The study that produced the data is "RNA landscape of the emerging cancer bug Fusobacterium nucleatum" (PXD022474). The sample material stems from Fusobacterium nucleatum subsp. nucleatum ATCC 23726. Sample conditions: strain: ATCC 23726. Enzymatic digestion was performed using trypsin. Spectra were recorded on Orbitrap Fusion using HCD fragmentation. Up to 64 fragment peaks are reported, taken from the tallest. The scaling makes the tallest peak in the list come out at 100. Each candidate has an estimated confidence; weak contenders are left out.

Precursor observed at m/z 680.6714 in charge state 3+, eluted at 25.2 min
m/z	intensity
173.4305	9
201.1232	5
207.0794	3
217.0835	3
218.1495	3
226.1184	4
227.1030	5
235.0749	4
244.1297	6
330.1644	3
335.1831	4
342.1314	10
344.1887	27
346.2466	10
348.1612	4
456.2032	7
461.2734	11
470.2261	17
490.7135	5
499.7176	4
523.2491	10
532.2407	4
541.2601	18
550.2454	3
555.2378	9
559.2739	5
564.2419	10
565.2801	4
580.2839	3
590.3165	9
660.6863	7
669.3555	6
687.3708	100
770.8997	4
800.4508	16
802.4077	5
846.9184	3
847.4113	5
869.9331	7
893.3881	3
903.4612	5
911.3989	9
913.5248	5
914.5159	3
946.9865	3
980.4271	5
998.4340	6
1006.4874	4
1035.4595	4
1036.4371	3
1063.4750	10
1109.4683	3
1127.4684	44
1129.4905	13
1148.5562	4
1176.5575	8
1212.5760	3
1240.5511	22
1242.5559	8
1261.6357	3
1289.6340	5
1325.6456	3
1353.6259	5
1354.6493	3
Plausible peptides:
  M[Oxidation]SIDRYESELLPEDKAK - 0.99
Modified residues: oxidation on M1
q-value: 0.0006
Protein: Heavy metal translocating P-type ATPase (HMPREF0397_1123, D5RD38)
Organism: Fusobacterium nucleatum
Labelled peaks:
y2 218.1495
y3 346.2466
y4 461.2734
y5 590.3165
y6 687.3708
y6++ 344.1887
y7 800.4508
y8 913.5248
y14++ 846.9184
y15++ 903.4612
y16++ 946.9865
b2 235.0749
b3 348.1612
b7 911.3989
b7++ 456.2032
b8 998.4340
b8++ 499.7176
b9 1127.4684
b9++ 564.2419
b10 1240.5511
b11 1353.6259
y2-NH3 201.1232
y6-H2O 669.3555
y6-H2O++ 335.1831
b7-H2O 893.3881
b8-H2O 980.4271
b8-H2O++ 490.7135
b9-CH4SO 1063.4750
b9-H2O 1109.4683
b9-H2O++ 555.2378
b10-CH4SO 1176.5575
b11-CH4SO 1289.6340
a2 207.0794
a11 1325.6456
int ES 217.0835
int PE 227.1030
int DK 244.1297
int SEL 330.1644
int PED 342.1314
int PEDK 470.2261
int PEDKA 541.2601